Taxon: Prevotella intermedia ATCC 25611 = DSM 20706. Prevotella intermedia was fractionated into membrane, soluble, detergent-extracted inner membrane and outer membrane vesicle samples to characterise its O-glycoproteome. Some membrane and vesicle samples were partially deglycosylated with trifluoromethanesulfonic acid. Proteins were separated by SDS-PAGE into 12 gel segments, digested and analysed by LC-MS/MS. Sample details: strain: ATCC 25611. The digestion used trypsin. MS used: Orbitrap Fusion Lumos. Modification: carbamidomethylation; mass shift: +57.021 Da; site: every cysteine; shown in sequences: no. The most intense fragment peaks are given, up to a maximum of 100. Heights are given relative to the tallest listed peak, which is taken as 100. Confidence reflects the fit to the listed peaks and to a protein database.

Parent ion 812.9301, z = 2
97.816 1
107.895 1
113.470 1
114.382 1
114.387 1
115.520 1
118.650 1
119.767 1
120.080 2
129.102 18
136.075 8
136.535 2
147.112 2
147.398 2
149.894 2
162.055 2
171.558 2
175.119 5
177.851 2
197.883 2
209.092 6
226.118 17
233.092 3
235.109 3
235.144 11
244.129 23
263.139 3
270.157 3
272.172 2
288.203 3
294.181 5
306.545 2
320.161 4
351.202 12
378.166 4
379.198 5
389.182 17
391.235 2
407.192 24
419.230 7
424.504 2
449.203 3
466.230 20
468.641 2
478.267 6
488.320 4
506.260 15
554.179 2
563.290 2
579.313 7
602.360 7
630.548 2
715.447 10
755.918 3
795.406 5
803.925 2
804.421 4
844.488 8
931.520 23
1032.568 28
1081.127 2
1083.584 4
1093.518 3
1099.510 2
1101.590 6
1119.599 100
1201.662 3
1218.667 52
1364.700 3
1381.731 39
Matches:
1. DKYVSTSELNTVLR, 99%
Modifications: none; Elemental formula: C70H117N19O25; Calculated monoisotopic mass: 1623.8468 Da; Explained intensity: 73%; Source protein: Signal recognition particle receptor FtsY (ftsY, A0A2A6EEZ0); Protein positions: 76-89; Measured neutral mass: 1623.846 Da
Fragment assignments: 136.075 Y immonium | 175.119 y1 | 226.118 b2-H2O | 235.144 int. YV-CO | 244.129 b2 | 263.139 int. YV | 288.203 y2 | 379.198 a3 | 389.182 b3-H2O | 391.235 int. KYV | 407.192 b3 | 478.267 a4 | 488.320 y4 | 506.260 b4 | 602.360 y5 | 715.447 y6 | 803.925 p-H2O(2+) | 804.421 p-NH3(2+) | 844.488 y7 | 931.520 y8 | 1032.568 y9 | 1101.590 y10-H2O | 1119.599 y10 | 1218.667 y11 | 1364.700 y12-NH3 | 1381.731 y12